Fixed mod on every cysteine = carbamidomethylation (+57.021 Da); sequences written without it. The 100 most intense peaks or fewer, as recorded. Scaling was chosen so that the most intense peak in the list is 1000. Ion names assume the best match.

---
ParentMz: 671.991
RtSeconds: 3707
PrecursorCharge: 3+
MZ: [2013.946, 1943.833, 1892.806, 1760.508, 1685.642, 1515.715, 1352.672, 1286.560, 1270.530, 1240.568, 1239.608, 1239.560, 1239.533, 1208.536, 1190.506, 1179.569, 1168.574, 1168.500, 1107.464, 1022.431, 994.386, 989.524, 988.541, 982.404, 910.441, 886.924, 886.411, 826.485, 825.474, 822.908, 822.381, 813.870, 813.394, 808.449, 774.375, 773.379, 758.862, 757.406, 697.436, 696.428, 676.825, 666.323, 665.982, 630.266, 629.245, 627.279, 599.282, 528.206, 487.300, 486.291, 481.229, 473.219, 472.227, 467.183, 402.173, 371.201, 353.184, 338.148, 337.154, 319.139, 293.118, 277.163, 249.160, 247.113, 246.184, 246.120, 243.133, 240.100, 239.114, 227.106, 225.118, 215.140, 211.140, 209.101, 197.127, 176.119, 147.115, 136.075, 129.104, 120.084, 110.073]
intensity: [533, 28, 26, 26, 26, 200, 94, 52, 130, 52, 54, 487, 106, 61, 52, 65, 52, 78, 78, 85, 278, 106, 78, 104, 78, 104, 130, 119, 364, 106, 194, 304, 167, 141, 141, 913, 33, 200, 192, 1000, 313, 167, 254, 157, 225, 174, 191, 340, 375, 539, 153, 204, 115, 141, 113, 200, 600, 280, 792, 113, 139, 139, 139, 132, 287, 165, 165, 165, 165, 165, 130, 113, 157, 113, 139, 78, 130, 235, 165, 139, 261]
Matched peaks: 773.38 [y6] | 353.18 [b3-H2O] | 2013.95 [precursor] | 1239.56 [y10] | 528.21 [int PEWD] | 676.83 [y11++] | 813.87 [y13-NH3++] | 246.18 [y2] | 110.07 [Imm-H] | 665.98 [precursor-H2O+++] | 136.08 [Imm-Y] | 1515.72 [y12] | 822.38 [y13++] | 627.28 [int PEWDV] | 813.39 [y13-H2O++] | 243.13 [b2] | 481.23 [b4-H2O] | 147.12 [y1] | 886.41 [y14++] | 215.14 [a2] | 1352.67 [y11] | 910.44 [y7] | 1168.50 [y9] | 1240.57 [y10 13C]
Proposed peptide: ELQQYIAEEHPEWDVK
Estimated probability: 99%
Modified residues: none; Molecular formula: C91H132N22O30; Calculated mass: 2012.9480 Da; Bond coverage: 10 of 15; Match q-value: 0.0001; Observed mass: 2012.951 Da; Stretches of unproven order: E1-L2, P11-D14

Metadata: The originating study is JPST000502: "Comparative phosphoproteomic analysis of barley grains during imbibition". The sample: organism: Hordeum vulgare; strain: Golden Promise; material: embryo; extract: phosphopeptide enrichment (HAMMOC, titania). Peptides were produced with trypsin as the protease. What were the spectra measured on? TripleTOF 5600.